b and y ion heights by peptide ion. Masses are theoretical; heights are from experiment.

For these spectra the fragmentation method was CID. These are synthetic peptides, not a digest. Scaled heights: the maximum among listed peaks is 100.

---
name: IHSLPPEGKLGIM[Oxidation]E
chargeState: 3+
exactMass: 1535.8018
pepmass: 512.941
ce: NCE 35
masses: [148.0604, 226.1368, 251.1503, 274.6632, 295.0958, 323.1896, 338.1823, 382.2046, 387.7109, 408.1799, 416.2216, 446.7259, 451.2664, 465.2014, 480.2691, 495.2522, 536.8111, 543.7786, 548.3191, 565.3218, 578.2854, 600.3207, 621.8639, 643.8367, 645.3719, 695.3816, 706.3804, 712.3661, 763.4019, 774.4145, 831.4359, 892.4445, 959.5309, 989.4972, 1086.5499, 1129.6365]
heights: [3, 1, 3, 7, 11, 17, 2, 8, 24, 4, 5, 3, 20, 5, 13, 42, 10, 9, 16, 13, 8, 2, 22, 3, 3, 100, 3, 6, 34, 6, 1, 8, 1, 3, 1, 1]
ann: ["y1", "b4 2+", "b2", "b5 2+", "y2", "b6 2+", "b3", "y7 2+", "b7 2+", "y3", "b8 2+", "y8 2+", "b4", "y4", "b9 2+", "y9 2+", "b10 2+", "y10 2+", "b5", "b11 2+", "y5", "y11 2+", "b12 2+", "y12 2+", "b6", "b13 2+", "y6", "y13 2+", "y7", "b7", "b8", "y8", "b9", "y9", "y10", "b11"]

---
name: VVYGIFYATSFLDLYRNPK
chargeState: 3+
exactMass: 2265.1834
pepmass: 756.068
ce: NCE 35
masses: [244.1656, 257.6584, 339.1901, 358.2085, 362.2074, 395.7321, 419.2289, 453.2456, 509.7876, 514.3096, 532.3130, 583.3218, 626.8379, 677.3617, 677.3729, 679.3813, 712.8802, 790.4570, 794.4119, 842.4447, 867.9461, 905.4839, 913.4818, 924.4882, 1014.5295, 1018.5680, 1060.5463, 1084.0648, 1101.5615, 1165.6365, 1248.6299, 1252.6685, 1361.7140]
heights: [1, 1, 1, 1, 2, 1, 4, 1, 1, 1, 7, 1, 3, 3, 3, 4, 6, 1, 13, 2, 100, 1, 1, 24, 1, 1, 1, 11, 1, 1, 1, 1, 1]
ann: ["y2", "y4 2+", "y5 2+", "y3", "b3", "y6 2+", "b4", "y7 2+", "y8 2+", "y4", "b5", "y9 2+", "y10 2+", "y11 2+", "y5", "b6", "y12 2+", "y6", "y13 2+", "b7", "y14 2+", "y7", "b8", "y15 2+", "b9", "y8", "b18 2+", "y18 2+", "b10", "y9", "b11", "y10", "b12"]

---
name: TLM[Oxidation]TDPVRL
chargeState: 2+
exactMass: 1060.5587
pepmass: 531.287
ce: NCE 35
masses: [215.1390, 242.6657, 288.2030, 300.1792, 350.7030, 362.1744, 387.2714, 424.2207, 463.2221, 465.7393, 480.7628, 484.3242, 578.2490, 599.3511, 675.3018, 700.3988, 774.3702, 847.4342, 930.4713, 960.5182]
heights: [19, 1, 12, 1, 1, 12, 2, 100, 7, 36, 8, 73, 36, 21, 1, 64, 7, 79, 1, 1]
ann: ["b2", "y4 2+", "y2", "y5 2+", "y6 2+", "b3", "y3", "y7 2+", "b4", "b8 2+", "y8 2+", "y4", "b5", "y5", "b6", "y6", "b7", "y7", "b8", "y8"]

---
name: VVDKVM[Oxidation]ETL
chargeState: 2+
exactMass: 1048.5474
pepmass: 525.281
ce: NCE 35
masses: [199.1441, 233.1496, 314.1711, 362.1922, 409.2098, 442.2660, 459.7337, 475.7468, 509.2276, 541.3344, 608.2960, 688.3698, 736.3909, 817.4124, 851.4179, 918.4601, 950.4863]
heights: [24, 13, 5, 6, 3, 9, 70, 6, 11, 9, 5, 21, 5, 23, 100, 17, 4]
ann: ["b2", "y2", "b3", "y3", "b7 2+", "b4", "b8 2+", "y8 2+", "y4", "b5", "y5", "b6", "y6", "b7", "y7", "b8", "y8"]

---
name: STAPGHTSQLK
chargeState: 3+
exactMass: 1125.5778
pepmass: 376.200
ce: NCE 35
masses: [147.1128, 189.0870, 238.1474, 260.1241, 260.1969, 276.1323, 288.6712, 326.6561, 357.1768, 357.2007, 370.1721, 385.7114, 388.2554, 414.1983, 434.2014, 434.2378, 469.7563, 475.2875, 490.7434, 520.2802, 551.2573, 576.3351, 652.3049, 713.3940, 739.3369, 770.4155, 867.3955, 867.4683]
heights: [1, 12, 1, 1, 1, 1, 1, 1, 2, 2, 93, 1, 1, 1, 34, 34, 100, 1, 1, 5, 1, 2, 1, 1, 1, 1, 1, 1]
ann: ["y1", "b2", "y4 2+", "b3", "y2", "b6 2+", "y5 2+", "b7 2+", "b4", "y6 2+", "b8 2+", "y7 2+", "y3", "b5", "b9 2+", "y8 2+", "y9 2+", "y4", "b10 2+", "y10 2+", "b6", "y5", "b7", "y6", "b8", "y7", "b9", "y8"]

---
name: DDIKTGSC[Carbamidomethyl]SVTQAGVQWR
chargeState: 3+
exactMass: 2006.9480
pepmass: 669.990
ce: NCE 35
masses: [245.1321, 287.1476, 323.1770, 344.1452, 359.1743, 361.1983, 422.7249, 439.1896, 472.2402, 473.2487, 482.7057, 489.2568, 532.2399, 566.2989, 573.2878, 582.7637, 588.3253, 630.3093, 645.3467, 646.3142, 682.3115, 710.8223, 716.3839, 717.3414, 718.3410, 760.3565, 824.3858, 832.9123, 844.4424, 877.3720, 889.4543, 917.4254, 945.4901, 964.4041, 1044.5585, 1063.4724, 1131.5906, 1164.5201, 1292.5787, 1420.6373, 1435.6747, 1519.7057]
heights: [3, 1, 2, 8, 5, 43, 7, 14, 19, 26, 11, 48, 12, 4, 6, 21, 31, 8, 100, 52, 58, 31, 43, 22, 13, 19, 45, 12, 18, 6, 6, 49, 19, 5, 1, 27, 1, 5, 1, 1, 1, 1]
ann: ["y3 2+", "b5 2+", "y5 2+", "b3", "b7 2+", "y2", "y7 2+", "b8 2+", "b4", "y8 2+", "b9 2+", "y3", "b10 2+", "y10 2+", "b5", "b11 2+", "y4", "b6", "y5", "y11 2+", "b13 2+", "b14 2+", "y6", "b7", "y13 2+", "b15 2+", "b16 2+", "y15 2+", "y7", "b8", "y16 2+", "b17 2+", "y8", "b9", "y9", "b10", "y10", "b11", "b12", "b14", "y13", "b15"]

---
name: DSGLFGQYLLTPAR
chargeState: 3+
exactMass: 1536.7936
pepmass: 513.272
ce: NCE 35
masses: [172.1080, 175.1190, 203.0663, 246.1561, 260.0877, 279.1739, 335.7159, 343.2088, 373.1718, 417.2476, 444.2565, 481.2769, 509.7876, 520.2402, 557.3406, 577.2617, 583.3218, 668.3746, 670.4246, 705.3203, 711.8906, 833.4880, 868.3835, 981.4677, 1094.5516, 1195.5994, 1292.6521]
heights: [1, 7, 14, 1, 15, 1, 1, 6, 100, 2, 11, 2, 1, 34, 10, 8, 13, 13, 2, 3, 8, 1, 6, 5, 1, 1, 1]
ann: ["y3 2+", "y1", "b2", "y2", "b3", "y5 2+", "y6 2+", "y3", "b4", "y7 2+", "y4", "y8 2+", "y9 2+", "b5", "y5", "b6", "y10 2+", "y12 2+", "y6", "b7", "y13 2+", "y7", "b8", "b9", "b10", "b11", "b12"]

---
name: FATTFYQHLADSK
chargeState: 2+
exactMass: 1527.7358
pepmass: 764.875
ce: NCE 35
masses: [219.1128, 234.1448, 320.1605, 349.1718, 399.7089, 420.2089, 421.2082, 481.2405, 498.7323, 533.2930, 554.7747, 555.2744, 568.2766, 590.7929, 605.2986, 648.3064, 655.8224, 670.3519, 691.3409, 691.8224, 731.3399, 798.4105, 859.3985, 961.4738, 996.4574, 1108.5422, 1109.5415, 1180.5786, 1209.5898, 1295.6055, 1310.6376, 1381.6747, 1382.6376]
heights: [1, 22, 5, 11, 1, 18, 3, 2, 1, 21, 8, 8, 5, 1, 20, 1, 67, 46, 11, 11, 5, 25, 5, 91, 16, 43, 40, 22, 26, 100, 12, 1, 6]
ann: ["b2", "y2", "b3", "y3", "y7 2+", "y4", "b4", "y8 2+", "b8 2+", "y5", "y9 2+", "b9 2+", "b5", "b10 2+", "y10 2+", "b11 2+", "y11 2+", "y6", "y12 2+", "b12 2+", "b6", "y7", "b7", "y8", "b8", "y9", "b9", "b10", "y10", "b11", "y11", "y12", "b12"]

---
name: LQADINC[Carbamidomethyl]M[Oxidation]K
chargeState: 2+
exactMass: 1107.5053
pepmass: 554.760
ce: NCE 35
masses: [242.1499, 284.6145, 294.1482, 313.1870, 341.1566, 398.6700, 428.2140, 434.1886, 454.1789, 498.2179, 541.2980, 568.2218, 655.3409, 681.3058, 796.3328, 815.3716, 867.3699, 962.4070, 995.4285]
heights: [33, 1, 1, 9, 1, 1, 6, 1, 5, 10, 6, 17, 2, 11, 23, 1, 100, 1, 1]
ann: ["b2", "y4 2+", "y2", "b3", "y5 2+", "y6 2+", "b4", "y7 2+", "y3", "y8 2+", "b5", "y4", "b6", "y5", "y6", "b7", "y7", "b8", "y8"]

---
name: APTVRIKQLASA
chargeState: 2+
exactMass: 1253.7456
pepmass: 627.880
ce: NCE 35
masses: [177.0870, 248.1241, 270.1448, 309.1845, 319.7029, 361.2082, 369.2133, 383.7503, 447.7796, 489.2667, 493.3113, 504.3217, 525.3143, 539.8402, 543.8351, 583.3562, 592.3615, 617.3617, 638.3984, 730.4457, 766.4934, 886.5469, 894.5519, 985.6153, 1007.6360, 1078.6731, 1086.6630, 1165.7052, 1183.7157]
heights: [1, 2, 3, 1, 1, 3, 2, 5, 13, 9, 4, 65, 22, 100, 7, 62, 30, 5, 15, 5, 46, 6, 26, 4, 11, 5, 5, 1, 1]
ann: ["y2", "y3", "b3", "y6 2+", "b6 2+", "y4", "b4", "b7 2+", "b8 2+", "y5", "y9 2+", "b9 2+", "b5", "b10 2+", "y10 2+", "b11 2+", "y11 2+", "y6", "b6", "y7", "b7", "y8", "b8", "y9", "b9", "b10", "y10", "b11", "y11"]

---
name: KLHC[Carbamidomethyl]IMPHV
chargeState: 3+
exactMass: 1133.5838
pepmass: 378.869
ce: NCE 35
masses: [118.0863, 121.5968, 128.0762, 176.6026, 190.1263, 242.1228, 242.1863, 255.1452, 270.1416, 298.6649, 326.6836, 352.1979, 378.6802, 392.2039, 440.7302, 447.2097, 483.2384, 503.7517, 509.2597, 539.2759, 596.3225, 652.3599, 756.3531, 783.4004, 880.4532]
heights: [10, 1, 1, 1, 4, 11, 11, 46, 8, 4, 28, 79, 4, 19, 7, 13, 66, 77, 100, 9, 17, 2, 9, 2, 1]
ann: ["y1", "b2 2+", "y2 2+", "y3 2+", "b3 2+", "y4 2+", "b2", "y2", "b4 2+", "y5 2+", "b5 2+", "y3", "y6 2+", "b6 2+", "b7 2+", "y7 2+", "y4", "y8 2+", "b8 2+", "b4", "y5", "b5", "y6", "b6", "b7"]